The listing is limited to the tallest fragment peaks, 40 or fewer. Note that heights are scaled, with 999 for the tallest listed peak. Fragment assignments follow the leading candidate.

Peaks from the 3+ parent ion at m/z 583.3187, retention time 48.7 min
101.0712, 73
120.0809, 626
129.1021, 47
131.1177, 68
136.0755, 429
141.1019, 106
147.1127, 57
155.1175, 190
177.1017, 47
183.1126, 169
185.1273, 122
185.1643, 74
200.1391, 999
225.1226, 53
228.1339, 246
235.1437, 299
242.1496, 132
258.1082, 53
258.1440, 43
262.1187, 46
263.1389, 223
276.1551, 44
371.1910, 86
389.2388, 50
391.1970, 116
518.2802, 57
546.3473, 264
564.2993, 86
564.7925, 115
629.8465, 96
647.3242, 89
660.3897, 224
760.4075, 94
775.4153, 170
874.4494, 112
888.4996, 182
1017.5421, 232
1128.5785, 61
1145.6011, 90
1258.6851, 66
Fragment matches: immonium Q at 101.0712 | immonium Y at 136.0755 | y1+ at 185.1273 | a2+ at 200.1391 | b2+ at 228.1339 | internal-YV-CO at 235.1437 | internal-LQ at 242.1496 | internal-QE at 258.1082 | internal-YV at 263.1389 | internal-LQE at 371.1910 | b3+ at 391.1970 | y5+ at 546.3473 | y10-H2O++ at 564.2993 | y10-NH3++ at 564.7925 | y11++ at 629.8465 | y6+ at 660.3897 | y7+ at 775.4153 | y8+ at 888.4996 | y9+ at 1017.5421 | y10-NH3+ at 1128.5785 | y10+ at 1145.6011 | y11+ at 1258.6851
Peptide call: NIYVLQELDNPGAK[+8.0142]R[+10.0083] 0.99
Intensity explained: 69%; Bonds covered: 10 of 14; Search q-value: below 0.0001; Precursor neutral mass: 1746.934 Da; Stretches of unproven order: N1-I2, P11-K14

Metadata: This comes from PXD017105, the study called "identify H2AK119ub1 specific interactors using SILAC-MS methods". The specimen is from Homo sapiens. Experimental condition: strain: HEK293T; material: nuclear extract pull-down; extract: mononucleosome pull-down, in-gel digest; bait: H2AK119ub1 mononucleosome and unmodified H2A mononucleosome mixed. Proteins were cut into peptides with trypsin. Fragmentation was carried out by HCD, with Q Exactive as the instrument.